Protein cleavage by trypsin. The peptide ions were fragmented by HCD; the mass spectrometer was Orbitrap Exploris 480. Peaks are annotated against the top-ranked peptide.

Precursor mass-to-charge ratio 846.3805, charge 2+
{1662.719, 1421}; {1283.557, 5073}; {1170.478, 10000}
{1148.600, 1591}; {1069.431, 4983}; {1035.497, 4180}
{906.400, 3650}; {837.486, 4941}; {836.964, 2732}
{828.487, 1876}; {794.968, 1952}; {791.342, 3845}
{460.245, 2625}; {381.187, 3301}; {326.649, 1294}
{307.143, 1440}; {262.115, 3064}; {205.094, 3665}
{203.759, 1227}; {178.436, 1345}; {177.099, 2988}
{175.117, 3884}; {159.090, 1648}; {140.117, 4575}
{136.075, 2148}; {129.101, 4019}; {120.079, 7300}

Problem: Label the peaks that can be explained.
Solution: 175.117 [y1 +R], 460.245 [y4 +AVD], 791.342 [y7 +SED], 1069.431 [y9 +YD], 1170.478 [y10 +T], 1283.557 [y11 +I], 205.094 [b2 +GF], 262.115 [b3 +G], 177.099 [a2], 120.079 [Imm-F], 136.075 [Imm-Y]

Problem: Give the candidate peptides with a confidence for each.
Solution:
1) GFGFITYDSEDAVDR | high, 99%

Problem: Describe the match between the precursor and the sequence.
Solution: The m/z calculates to 846.3810, so the error is -0.6 ppm.